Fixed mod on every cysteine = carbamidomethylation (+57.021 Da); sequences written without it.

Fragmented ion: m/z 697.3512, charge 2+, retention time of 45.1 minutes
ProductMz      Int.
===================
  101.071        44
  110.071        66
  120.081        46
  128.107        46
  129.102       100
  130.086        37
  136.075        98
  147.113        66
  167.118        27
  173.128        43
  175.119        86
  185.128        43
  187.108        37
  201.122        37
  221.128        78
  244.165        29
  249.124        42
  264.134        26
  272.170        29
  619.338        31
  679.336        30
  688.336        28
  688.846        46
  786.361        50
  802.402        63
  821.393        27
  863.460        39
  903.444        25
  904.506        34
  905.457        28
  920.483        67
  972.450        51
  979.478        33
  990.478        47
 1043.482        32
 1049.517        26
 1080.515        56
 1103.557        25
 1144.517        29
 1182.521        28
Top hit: VSGTEGPFGTSNIK [90%]
PTMs: none; Chemical formula: C60H96N16O22; Theoretical neutral mass: 1392.6885 Da; Precursor error: -0.5 ppm; Explained intensity: 28%; Backbone bonds with an ion: 6 of 13; Protein: Nischarin (Nisch, Q80TM9); Protein positions: 193-206; Protein's organism: Mus musculus; Stretches of unproven order: V1-S2, G3-T4, P7-F8, G9-I13
Fragment matches: 147.113 y1; 619.338 y6; 863.460 y8; 920.483 y9; 1049.517 y10; 187.108 b2; 129.102 y1-H2O; 130.086 y1-NH3; 903.444 y9-NH3; 688.336 p-H2O^2; 120.081 immonium F

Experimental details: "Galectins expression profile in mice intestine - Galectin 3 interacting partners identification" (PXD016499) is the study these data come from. organism=Mus musculus. Experimental condition: strain: C57BL/6; material: jejunum enterocytes. Digestion: trypsin. Fragmentation: HCD.